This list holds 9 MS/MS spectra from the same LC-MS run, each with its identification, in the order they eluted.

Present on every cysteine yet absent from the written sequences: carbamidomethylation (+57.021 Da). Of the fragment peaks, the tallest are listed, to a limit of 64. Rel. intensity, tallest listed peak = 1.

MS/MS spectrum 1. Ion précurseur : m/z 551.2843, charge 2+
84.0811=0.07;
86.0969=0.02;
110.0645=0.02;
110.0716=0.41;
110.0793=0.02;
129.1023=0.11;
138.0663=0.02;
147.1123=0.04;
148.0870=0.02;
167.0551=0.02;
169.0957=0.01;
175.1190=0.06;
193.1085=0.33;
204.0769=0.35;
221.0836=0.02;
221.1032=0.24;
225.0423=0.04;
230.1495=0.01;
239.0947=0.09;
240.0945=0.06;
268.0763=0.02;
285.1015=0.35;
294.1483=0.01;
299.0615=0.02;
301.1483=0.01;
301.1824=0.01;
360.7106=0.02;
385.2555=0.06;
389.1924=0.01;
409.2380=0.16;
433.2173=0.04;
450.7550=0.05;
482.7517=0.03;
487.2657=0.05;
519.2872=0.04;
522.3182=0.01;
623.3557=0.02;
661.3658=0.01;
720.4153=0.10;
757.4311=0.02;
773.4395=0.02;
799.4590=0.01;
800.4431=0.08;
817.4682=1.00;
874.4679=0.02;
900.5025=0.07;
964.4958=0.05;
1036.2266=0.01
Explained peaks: 175.1190 -> y(1) +R | 385.2555 -> y(3) +PI | 522.3182 -> y(4) +H | 623.3557 -> y(5) +T | 720.4153 -> y(6) +P | 360.7106 -> y(6)²⁺ | 817.4682 -> y(7) +P | 409.2380 -> y(7)²⁺ | 964.4958 -> y(8) +M(+15.99) | 482.7517 -> y(8)²⁺ | 285.1015 -> b(2) +HM(+15.99) | 799.4590 -> y(7)-H2O | 800.4431 -> y(7)-NH3 | 900.5025 -> y(8)-CH4SO | 450.7550 -> y(8)-CH4SO²⁺ | 221.1032 -> b(2)-CH4SO | 519.2872 -> precursor-CH4SO²⁺ | 433.2173 -> PPTH internal | 86.0969 -> imm(L/I) | 110.0716 -> imm(H)
Assignment: HM(+15.99)PPTHPIR, 99%
Chemical formula: C48H76N16O12S; From protein: YWHAB_Q_Z (MEDL_691, A0A8S3PR18); Position in protein: 174-182

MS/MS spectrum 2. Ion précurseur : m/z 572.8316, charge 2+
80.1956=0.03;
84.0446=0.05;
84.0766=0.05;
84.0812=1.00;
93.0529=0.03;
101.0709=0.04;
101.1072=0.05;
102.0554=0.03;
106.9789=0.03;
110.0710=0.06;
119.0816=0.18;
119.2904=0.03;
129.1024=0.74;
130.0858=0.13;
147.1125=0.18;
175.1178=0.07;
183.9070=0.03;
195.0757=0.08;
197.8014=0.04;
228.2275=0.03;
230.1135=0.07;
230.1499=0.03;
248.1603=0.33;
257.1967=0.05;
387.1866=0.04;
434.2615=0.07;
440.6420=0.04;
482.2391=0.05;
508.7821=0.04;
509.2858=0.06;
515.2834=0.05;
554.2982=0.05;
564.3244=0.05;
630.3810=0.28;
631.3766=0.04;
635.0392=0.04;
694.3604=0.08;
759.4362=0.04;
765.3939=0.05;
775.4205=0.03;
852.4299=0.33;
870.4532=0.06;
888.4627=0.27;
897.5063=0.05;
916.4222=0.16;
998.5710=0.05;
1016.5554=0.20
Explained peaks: 147.1125 -> y(1) +K | 248.1603 -> y(2) +T | 434.2615 -> y(4) +SV | 630.3810 -> y(6) +PV | 759.4362 -> y(7) +E | 888.4627 -> y(8) +E | 1016.5554 -> y(9) +K | 508.7821 -> y(9)²⁺ | 257.1967 -> b(2) +KK | 515.2834 -> b(4) +EE | 897.5063 -> b(8) | 998.5710 -> b(9) +T | 129.1024 -> y(1)-H2O | 130.0858 -> y(1)-NH3 | 230.1499 -> y(2)-H2O | 870.4532 -> y(8)-H2O | 101.1072 -> a(1) | 564.3244 -> precursor-NH3²⁺ | 387.1866 -> KEE internal | 84.0446 -> imm(E-H2O) | 84.0812 -> imm(K-NH3) | 102.0554 -> imm(E)
Assignment: KKEEPVSVTK, 99%
Chemical formula: C50H89N13O17

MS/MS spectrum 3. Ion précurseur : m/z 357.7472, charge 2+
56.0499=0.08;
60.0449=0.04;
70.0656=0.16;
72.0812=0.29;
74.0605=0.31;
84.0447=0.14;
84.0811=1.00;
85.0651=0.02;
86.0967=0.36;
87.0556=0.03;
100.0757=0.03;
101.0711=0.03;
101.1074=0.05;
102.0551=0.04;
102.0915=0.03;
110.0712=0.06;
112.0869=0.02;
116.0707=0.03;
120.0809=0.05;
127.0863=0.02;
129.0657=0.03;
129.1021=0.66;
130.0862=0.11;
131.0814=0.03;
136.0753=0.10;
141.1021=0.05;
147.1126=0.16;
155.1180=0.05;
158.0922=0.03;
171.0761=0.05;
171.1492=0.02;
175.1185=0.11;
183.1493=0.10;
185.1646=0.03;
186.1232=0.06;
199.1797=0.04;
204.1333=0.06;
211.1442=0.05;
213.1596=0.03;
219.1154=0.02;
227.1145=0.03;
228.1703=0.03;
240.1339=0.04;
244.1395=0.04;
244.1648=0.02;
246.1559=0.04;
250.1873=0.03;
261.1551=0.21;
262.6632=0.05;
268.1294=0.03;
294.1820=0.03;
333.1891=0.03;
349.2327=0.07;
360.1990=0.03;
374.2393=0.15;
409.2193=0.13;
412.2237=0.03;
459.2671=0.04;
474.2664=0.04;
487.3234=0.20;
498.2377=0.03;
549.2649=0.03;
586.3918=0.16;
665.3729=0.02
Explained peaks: 147.1126 -> y(1) +K | 204.1333 -> y(2) +G | 261.1551 -> y(3) +G | 374.2393 -> y(4) +L | 487.3234 -> y(5) +L | 244.1648 -> y(5)²⁺ | 586.3918 -> y(6) +V | 228.1703 -> b(2) +KV | 129.1021 -> y(1)-H2O | 130.0862 -> y(1)-NH3 | 186.1232 -> y(2)-H2O | 211.1442 -> b(2)-NH3 | 101.1074 -> a(1) | 349.2327 -> precursor-NH3²⁺ | 72.0812 -> imm(V) | 84.0811 -> imm(K-NH3) | 86.0967 -> imm(L/I)
Assignment: KVLLGGK, 99%
Chemical formula: C33H63N9O8

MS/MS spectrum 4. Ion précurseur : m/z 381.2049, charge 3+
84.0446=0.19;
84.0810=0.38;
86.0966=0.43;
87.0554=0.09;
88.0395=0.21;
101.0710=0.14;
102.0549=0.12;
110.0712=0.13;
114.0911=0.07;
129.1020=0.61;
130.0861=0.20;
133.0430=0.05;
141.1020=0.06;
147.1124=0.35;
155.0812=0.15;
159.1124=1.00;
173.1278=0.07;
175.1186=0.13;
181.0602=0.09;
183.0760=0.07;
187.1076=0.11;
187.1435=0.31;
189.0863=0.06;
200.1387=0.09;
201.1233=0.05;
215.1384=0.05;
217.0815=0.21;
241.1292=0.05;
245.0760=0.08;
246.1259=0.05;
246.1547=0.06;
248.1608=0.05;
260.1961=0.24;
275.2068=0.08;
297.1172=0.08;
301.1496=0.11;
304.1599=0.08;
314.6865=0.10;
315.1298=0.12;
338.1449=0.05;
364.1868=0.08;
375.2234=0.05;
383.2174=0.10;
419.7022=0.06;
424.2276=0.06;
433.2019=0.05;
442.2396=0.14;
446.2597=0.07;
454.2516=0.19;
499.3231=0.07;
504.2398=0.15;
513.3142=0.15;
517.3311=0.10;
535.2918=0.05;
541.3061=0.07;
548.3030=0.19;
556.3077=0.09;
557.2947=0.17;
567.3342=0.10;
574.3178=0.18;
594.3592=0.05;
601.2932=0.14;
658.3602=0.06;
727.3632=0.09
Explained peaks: 175.1186 -> y(1) +R | 304.1599 -> y(2) +E | 433.2019 -> y(3) +E | 504.2398 -> y(4) +A | 601.2932 -> y(5) +P | 301.1496 -> y(5)²⁺ | 442.2396 -> b(4) | 541.3061 -> b(5) +V | 241.1292 -> b(2)-NH3 | 424.2276 -> b(4)-H2O | 513.3142 -> a(5) | 84.0446 -> imm(E-H2O) | 102.0549 -> imm(E)
Assignment: TRPSVPAEER, 90%
Chemical formula: C47H80N16O17

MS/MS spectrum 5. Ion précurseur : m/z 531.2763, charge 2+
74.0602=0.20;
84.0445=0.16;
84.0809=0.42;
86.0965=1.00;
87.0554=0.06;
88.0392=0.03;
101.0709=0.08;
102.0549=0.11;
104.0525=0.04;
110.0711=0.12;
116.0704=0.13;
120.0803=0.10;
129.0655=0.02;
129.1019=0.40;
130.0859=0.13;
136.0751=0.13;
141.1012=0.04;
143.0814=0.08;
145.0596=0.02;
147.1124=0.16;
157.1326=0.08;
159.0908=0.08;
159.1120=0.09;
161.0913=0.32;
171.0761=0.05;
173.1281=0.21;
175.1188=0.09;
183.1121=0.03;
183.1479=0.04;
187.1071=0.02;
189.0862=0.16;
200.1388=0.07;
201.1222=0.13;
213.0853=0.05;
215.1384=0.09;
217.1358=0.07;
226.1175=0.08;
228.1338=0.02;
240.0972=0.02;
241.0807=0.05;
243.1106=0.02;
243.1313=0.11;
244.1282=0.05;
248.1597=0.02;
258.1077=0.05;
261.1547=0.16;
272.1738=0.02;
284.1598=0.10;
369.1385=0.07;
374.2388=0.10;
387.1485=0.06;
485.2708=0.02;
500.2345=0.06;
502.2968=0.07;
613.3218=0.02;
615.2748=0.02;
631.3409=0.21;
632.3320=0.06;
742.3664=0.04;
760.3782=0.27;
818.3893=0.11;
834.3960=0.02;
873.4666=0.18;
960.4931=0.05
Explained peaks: 147.1124 -> y(1) +K | 261.1547 -> y(2) +N | 374.2388 -> y(3) +L | 502.2968 -> y(4) +Q | 631.3409 -> y(5) +E | 760.3782 -> y(6) +E | 873.4666 -> y(7) +L | 960.4931 -> y(8) +S | 189.0862 -> b(2) +TS | 129.1019 -> y(1)-H2O | 130.0859 -> y(1)-NH3 | 244.1282 -> y(2)-NH3 | 485.2708 -> y(4)-NH3 | 742.3664 -> y(6)-H2O | 171.0761 -> b(2)-H2O | 284.1598 -> b(3)-H2O | 74.0602 -> a(1) | 161.0913 -> a(2) | 173.1281 -> SL-CO internal | 183.1121 -> SL-H2O internal | 200.1388 -> LN-CO internal | 201.1222 -> SL internal | 215.1384 -> LE-CO internal | 228.1338 -> LN internal | 240.0972 -> EQ-H2O internal | 243.1313 -> LE internal | 258.1077 -> EQ internal | 369.1385 -> EEQ-H2O internal | 387.1485 -> EEQ internal | 500.2345 -> LEEQ internal | 84.0445 -> imm(E-H2O) | 84.0809 -> imm(K-NH3) | 86.0965 -> imm(L/I) | 87.0554 -> imm(N) | 101.0709 -> imm(Q) | 102.0549 -> imm(E)
Assignment: TSLEEQLNK, 99%
Chemical formula: C44H76N12O18; From protein: F-actin cross-linking protein (MEDL_7186, A0A8S3Q5J1); Position in protein: 658-666

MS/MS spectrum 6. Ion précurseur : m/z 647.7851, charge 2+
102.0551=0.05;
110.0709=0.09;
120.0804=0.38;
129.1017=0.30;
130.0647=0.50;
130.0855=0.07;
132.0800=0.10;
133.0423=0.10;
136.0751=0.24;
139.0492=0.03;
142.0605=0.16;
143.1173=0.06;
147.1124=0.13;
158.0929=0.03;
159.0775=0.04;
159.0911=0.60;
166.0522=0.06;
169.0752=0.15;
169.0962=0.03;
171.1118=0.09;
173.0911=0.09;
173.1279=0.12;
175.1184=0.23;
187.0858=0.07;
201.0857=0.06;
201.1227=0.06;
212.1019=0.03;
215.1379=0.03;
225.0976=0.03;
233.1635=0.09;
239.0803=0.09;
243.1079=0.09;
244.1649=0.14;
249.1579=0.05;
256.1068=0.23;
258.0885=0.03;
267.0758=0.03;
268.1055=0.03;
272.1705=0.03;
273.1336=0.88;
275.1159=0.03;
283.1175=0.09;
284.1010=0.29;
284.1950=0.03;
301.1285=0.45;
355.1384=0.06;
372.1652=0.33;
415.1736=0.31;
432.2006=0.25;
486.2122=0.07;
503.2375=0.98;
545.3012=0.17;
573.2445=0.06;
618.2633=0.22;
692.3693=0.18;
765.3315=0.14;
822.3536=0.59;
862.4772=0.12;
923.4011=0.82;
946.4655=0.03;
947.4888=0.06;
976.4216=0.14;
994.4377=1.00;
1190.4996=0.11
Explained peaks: 175.1184 -> y(1) +R | 432.2006 -> y(3) +PC | 503.2375 -> y(4) +A | 618.2633 -> y(5) +D | 765.3315 -> y(6) +F | 822.3536 -> y(7) +G | 923.4011 -> y(8) +T | 994.4377 -> y(9) +A | 301.1285 -> b(2) +NW | 372.1652 -> b(3) +A | 158.0929 -> y(1)-NH3 | 415.1736 -> y(3)-NH3 | 486.2122 -> y(4)-NH3 | 976.4216 -> y(9)-H2O | 283.1175 -> b(2)-H2O | 284.1010 -> b(2)-NH3 | 355.1384 -> b(3)-NH3 | 273.1336 -> a(2) | 159.0775 -> TG internal | 169.0962 -> AP internal | 173.0911 -> AT internal | 258.0885 -> PC internal | 120.0804 -> imm(F) | 133.0423 -> imm(C(cam)) | 159.0911 -> imm(W)
Assignment: NWATGFDAPCR, 99%
Chemical formula: C56H79N17O17S

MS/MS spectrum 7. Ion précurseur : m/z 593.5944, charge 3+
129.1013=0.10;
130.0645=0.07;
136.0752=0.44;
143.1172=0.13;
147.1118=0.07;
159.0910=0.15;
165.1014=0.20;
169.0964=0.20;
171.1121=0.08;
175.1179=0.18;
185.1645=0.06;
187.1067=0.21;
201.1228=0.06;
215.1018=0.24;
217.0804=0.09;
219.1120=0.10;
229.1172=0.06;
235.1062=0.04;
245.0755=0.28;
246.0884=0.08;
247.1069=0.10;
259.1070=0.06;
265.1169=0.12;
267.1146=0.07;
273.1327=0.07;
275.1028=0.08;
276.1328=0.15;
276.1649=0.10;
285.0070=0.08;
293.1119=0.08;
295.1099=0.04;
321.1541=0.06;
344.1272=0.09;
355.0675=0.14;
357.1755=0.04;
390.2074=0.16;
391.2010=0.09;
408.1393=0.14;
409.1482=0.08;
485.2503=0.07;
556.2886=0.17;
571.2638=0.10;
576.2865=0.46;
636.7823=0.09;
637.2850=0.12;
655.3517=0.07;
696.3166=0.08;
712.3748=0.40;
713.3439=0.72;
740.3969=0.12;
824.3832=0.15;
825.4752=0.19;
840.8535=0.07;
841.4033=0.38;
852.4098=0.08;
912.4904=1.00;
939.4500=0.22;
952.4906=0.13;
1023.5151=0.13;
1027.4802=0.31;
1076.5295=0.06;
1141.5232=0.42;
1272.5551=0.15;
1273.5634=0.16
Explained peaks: 175.1179 -> y(1) +R | 276.1649 -> y(2) +T | 390.2074 -> y(3) +N | 576.2865 -> y(4) +W | 713.3439 -> y(5) +H | 357.1755 -> y(5)²⁺ | 841.4033 -> y(6) +Q | 1027.4802 -> y(7) +W | 1141.5232 -> y(8) +N | 571.2638 -> y(8)²⁺ | 1272.5551 -> y(9) +M | 636.7823 -> y(9)²⁺ | 215.1018 -> b(2) +VD | 696.3166 -> y(5)-NH3 | 824.3832 -> y(6)-NH3 | 187.1067 -> a(2) | 217.0804 -> DE-CO internal | 245.0755 -> DE internal | 246.0884 -> MN internal | 265.1169 -> EY-CO internal | 267.1146 -> YM-CO internal | 275.1028 -> EY-H2O internal | 293.1119 -> EY internal | 295.1099 -> YM internal | 408.1393 -> DEY internal | 136.0752 -> imm(Y) | 159.0910 -> imm(W) | 637.2850 -> y(9)²⁺ 13C | 1273.5634 -> y(9) 13C
Assignment: VDEYMNWQHWNTR, 99%
Chemical formula: C79H107N23O23S; From protein: GST (MEDL_23377, A0A8S3RSB2); Position in protein: 67-79

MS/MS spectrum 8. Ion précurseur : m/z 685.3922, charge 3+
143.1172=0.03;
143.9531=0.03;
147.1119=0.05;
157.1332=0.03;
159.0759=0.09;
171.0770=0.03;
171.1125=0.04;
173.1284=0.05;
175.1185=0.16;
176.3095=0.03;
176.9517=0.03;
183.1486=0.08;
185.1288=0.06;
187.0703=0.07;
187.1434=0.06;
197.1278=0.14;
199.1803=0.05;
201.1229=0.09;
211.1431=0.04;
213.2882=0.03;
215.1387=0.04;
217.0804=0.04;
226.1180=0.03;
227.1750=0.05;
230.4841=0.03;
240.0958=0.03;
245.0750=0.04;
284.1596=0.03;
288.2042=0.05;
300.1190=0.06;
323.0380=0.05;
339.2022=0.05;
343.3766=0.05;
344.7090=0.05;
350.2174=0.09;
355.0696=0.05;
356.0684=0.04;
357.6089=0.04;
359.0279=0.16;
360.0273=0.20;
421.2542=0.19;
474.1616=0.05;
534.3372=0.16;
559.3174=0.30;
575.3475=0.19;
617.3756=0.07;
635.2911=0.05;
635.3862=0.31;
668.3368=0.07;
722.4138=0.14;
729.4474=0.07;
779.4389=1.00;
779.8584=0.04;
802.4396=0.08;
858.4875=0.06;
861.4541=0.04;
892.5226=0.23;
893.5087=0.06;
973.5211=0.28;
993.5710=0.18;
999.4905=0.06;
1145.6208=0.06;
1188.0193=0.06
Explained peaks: 175.1185 -> y(1) +R | 288.2042 -> y(2) +L | 575.3475 -> y(5) +STV | 722.4138 -> y(6) +F | 779.4389 -> y(7) +G | 892.5226 -> y(8) +L | 993.5710 -> y(9) +T | 350.2174 -> b(3) +LVH | 421.2542 -> b(4) +A | 534.3372 -> b(5) +I | 635.3862 -> b(6) +T | 617.3756 -> b(6)-H2O | 143.1172 -> LG-CO internal | 157.1332 -> AI-CO internal | 171.1125 -> LG internal | 173.1284 -> LS-CO internal | 183.1486 -> PL-CO internal | 185.1288 -> AI internal | 187.1434 -> IT-CO internal | 197.1278 -> IT-H2O internal | 201.1229 -> LS internal | 211.1431 -> PL internal | 215.1387 -> IT internal | 217.0804 -> SE internal
Assignment: LVHAITPLSETLGFSTVLR, 99%
Chemical formula: C94H156N24O27; From protein: FusA (MEDL_41049, A0A8S3T2H5); Position in protein: 635-653

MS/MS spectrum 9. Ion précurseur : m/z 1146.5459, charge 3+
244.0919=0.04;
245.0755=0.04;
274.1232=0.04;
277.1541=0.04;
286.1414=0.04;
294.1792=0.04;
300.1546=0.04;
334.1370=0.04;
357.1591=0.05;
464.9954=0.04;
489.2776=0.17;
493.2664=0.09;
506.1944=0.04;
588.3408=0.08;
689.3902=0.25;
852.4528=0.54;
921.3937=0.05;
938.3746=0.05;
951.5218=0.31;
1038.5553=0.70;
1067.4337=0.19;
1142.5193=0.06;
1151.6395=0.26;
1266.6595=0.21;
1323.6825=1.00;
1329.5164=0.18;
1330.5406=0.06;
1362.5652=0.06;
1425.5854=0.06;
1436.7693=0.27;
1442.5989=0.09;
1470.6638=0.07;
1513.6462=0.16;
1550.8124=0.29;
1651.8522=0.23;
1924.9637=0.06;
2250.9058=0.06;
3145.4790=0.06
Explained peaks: 489.2776 -> y(4) | 588.3408 -> y(5) +V | 689.3902 -> y(6) +T | 852.4528 -> y(7) +Y | 951.5218 -> y(8) +V | 1038.5553 -> y(9) +S | 1151.6395 -> y(10) +L | 1266.6595 -> y(11) +D | 1323.6825 -> y(12) +G | 1436.7693 -> y(13) +L | 1550.8124 -> y(14) +N | 1651.8522 -> y(15) +T | 1924.9637 -> y(17) +CL | 274.1232 -> b(5)²⁺ | 938.3746 -> b(8) +NYN | 1067.4337 -> b(9) +E | 1329.5164 -> b(11) +FD | 1442.5989 -> b(12) +I | 1513.6462 -> b(13) +A | 286.1414 -> b(3)-NH3 | 1425.5854 -> b(12)-NH3 | 244.0919 -> EN internal | 245.0755 -> DE internal | 300.1546 -> DIA internal
Assignment: SKSDENYNEFDIACLTNLGDLSVYTVNSLR, 99%
Chemical formula: C147H229N39O54S

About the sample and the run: Sample: Mytilus edulis. Recorded for this sample: material: digestive gland mitochondria; extract: phosphoprotein enrichment; treatment: hypoxia-reoxygenation (10 min anoxia, 15 min reoxygenation). The peptides come from proteins digested with trypsin. Instrument of acquisition: Q Exactive.